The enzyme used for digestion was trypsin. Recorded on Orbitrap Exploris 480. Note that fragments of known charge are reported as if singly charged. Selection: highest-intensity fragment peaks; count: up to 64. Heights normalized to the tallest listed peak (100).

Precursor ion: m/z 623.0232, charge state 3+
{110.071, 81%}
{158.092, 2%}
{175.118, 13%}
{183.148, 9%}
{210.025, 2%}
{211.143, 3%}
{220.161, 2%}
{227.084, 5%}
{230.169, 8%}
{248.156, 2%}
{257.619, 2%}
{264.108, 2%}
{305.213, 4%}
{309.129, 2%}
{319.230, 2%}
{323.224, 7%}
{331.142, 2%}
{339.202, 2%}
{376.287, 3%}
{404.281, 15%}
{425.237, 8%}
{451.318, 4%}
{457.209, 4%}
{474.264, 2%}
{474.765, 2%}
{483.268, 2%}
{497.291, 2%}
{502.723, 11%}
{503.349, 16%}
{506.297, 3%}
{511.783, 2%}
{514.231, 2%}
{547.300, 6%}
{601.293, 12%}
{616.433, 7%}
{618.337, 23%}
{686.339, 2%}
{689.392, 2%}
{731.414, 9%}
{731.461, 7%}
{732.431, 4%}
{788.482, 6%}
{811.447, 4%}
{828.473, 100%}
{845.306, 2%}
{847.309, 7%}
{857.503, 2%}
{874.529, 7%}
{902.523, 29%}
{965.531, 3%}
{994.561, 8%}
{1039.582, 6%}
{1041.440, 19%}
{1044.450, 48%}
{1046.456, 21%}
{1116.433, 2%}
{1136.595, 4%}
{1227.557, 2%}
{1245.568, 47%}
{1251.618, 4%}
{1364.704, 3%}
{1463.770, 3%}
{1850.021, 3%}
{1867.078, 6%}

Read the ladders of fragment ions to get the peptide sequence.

The precursor's neutral mass is 1866.048 Da, given m/z 623.0232 and charge 3+.

y-ion ladder, read starting at the C-terminus, from H2O plus a proton (19.018):
y1 175.118: +156.100 = R
y? 547.300: +372.182 = residues left unassigned
y? 618.337: +71.037 = A
y? 731.414: +113.077 = L/I
y? 828.473: +97.059 = P
y? 965.531: +137.058 = H
y? 1136.595: +171.064 = possibly G + N (order not shown)
y? 1251.618: +115.023 = D
y? 1364.704: +113.086 = L/I
y? 1463.770: +99.066 = V
Subtracting the last y ion from MH+: 403.29 = V with the terminal +304.21

b ladder (N-terminus first), start = proton (1.007):
b1 404.281: +403.274 = V with the terminal +304.21
b2 503.349: +99.068 = V
b3 616.433: +113.084 = L/I
b4 731.461: +115.028 = D
b5 788.482: +57.021 = G
b6 902.523: +114.041 = N
b7 1039.582: +137.059 = H

From these steps alone: (+304.21)-VVLDGNHPLA[gap 372.182]R. Leu and Ile weigh the same, so both are written L.

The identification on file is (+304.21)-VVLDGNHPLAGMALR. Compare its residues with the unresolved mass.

GMAL accounts for the 372.182 gap (calc. 372.183).
Whole peptide: calculated 1866.047 Da, measured 1866.048.

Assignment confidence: 99%
Assignments: H immonium 110.071; y1-NH3+ 158.092; y1+ 175.118; internal PL-CO 183.148; internal PL 211.143; whole tag 305.213; internal GNH 309.129; internal AGMA 331.142; internal PLAG 339.202; a1+ 376.287; b1+ 404.281; y9++ 483.268; b2+ 503.349; b7-NH3++ 511.783; y5+ 547.300; b3+ 616.433; y6+ 618.337; b11++ 689.392; y7+ 731.414; b4+ 731.461; b5+ 788.482; y8-NH3+ 811.447; y8+ 828.473; a6+ 874.529; b6+ 902.523; y9+ 965.531; b7+ 1039.582; y11+ 1136.595; y12+ 1251.618; y13+ 1364.704; y14+ 1463.770